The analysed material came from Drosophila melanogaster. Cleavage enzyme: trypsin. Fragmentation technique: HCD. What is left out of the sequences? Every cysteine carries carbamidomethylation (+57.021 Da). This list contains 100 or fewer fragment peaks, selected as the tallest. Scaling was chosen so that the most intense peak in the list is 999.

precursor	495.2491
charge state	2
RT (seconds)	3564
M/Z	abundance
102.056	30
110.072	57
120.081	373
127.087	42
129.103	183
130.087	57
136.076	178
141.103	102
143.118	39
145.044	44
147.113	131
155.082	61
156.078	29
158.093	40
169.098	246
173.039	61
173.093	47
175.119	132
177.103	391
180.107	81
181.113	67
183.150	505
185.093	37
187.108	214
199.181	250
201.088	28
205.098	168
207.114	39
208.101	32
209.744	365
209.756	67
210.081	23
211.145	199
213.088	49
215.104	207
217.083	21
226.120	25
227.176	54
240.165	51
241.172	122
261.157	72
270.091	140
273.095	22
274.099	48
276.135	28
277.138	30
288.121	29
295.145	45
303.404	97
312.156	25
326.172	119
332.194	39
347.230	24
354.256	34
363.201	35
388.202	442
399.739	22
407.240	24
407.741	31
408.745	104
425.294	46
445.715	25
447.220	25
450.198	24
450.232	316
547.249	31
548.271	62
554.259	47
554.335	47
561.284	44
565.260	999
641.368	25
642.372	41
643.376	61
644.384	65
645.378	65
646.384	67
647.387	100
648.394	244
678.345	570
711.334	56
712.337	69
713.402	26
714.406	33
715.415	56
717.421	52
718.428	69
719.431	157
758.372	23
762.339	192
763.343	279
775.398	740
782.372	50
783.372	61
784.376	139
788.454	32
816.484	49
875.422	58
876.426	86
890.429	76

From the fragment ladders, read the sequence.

A precursor at m/z 495.2491 with charge 2+ means a neutral mass of 988.484 Da.

y ions in order from the C-terminus, measured from water plus a proton (19.018):
y1 175.119: +156.101 = R
y3 363.201: +188.082 = a gap that may be S + T (this step gives no order)
y4 450.232: +87.031 = S
y5 565.260: +115.028 = D
y6 678.345: +113.085 = L/I
y7 775.398: +97.053 = P
y8 890.429: +115.031 = D
From the end of the y ladder to the whole peptide (MH+): 99.06 = V

b series, read from the N-terminus, beginning at a proton (1.007):
b2 215.104: +214.097 = a gap that may be D + V (this step gives no order)
b3 312.156: +97.052 = P

Sequence with mass gaps: VDPLDS[188.082]R. I and L are not distinguished.

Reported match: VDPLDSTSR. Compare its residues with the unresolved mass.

- TS: calculated 188.080, observed 188.082
Peptide mass: 988.483 Da (calculated).

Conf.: 0.99
Matched peaks:
y1	175.119
y3	363.201
y4	450.232
y5	565.260
y6	678.345
y7	775.398
y7^2	388.202
y8	890.429
y8^2	445.715
b2	215.104
b3	312.156
y1-NH3	158.093
y5-H2O	547.249
y7-NH3	758.372
a2	187.108
internal DPL	326.172